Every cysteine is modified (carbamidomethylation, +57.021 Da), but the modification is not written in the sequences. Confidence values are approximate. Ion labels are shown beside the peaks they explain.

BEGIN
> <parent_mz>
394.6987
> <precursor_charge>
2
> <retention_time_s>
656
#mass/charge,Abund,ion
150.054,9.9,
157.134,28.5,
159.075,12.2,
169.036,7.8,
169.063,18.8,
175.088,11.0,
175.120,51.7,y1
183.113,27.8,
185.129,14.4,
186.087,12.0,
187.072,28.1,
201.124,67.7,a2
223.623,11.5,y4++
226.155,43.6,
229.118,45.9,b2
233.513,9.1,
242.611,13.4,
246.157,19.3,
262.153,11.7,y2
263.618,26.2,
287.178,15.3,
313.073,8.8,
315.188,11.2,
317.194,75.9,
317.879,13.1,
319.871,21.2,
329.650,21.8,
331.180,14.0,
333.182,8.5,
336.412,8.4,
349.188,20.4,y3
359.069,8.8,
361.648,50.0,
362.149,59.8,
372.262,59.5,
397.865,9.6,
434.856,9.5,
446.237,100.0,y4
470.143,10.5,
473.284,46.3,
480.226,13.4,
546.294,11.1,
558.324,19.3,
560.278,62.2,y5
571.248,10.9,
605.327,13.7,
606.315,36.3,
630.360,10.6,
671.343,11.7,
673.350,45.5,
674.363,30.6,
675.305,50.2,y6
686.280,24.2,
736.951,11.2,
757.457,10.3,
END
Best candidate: LDNPSSR [99%]
Modified residues: none
Error: +0.5 ppm
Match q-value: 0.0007
Neutral mass: 787.383 Da

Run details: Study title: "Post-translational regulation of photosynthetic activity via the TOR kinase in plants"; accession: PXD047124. The material is from Nicotiana benthamiana. Agroinfiltrated leaves; biotin-labelled proteins enriched on streptavidin beads, or GFP-fusions immunoprecipitated with anti-GFP nanobody beads; on-bead or S-trap trypsin digestion; C18 nanoLC, Q Exactive Plus positive mode, top-10 DDA. Recorded for this sample: material: leaf; treatment: biotin labelling; time: 30 min; extract: streptavidin enrichment of biotinylated proteins. Digestion enzyme: trypsin. Ions fragmented via HCD.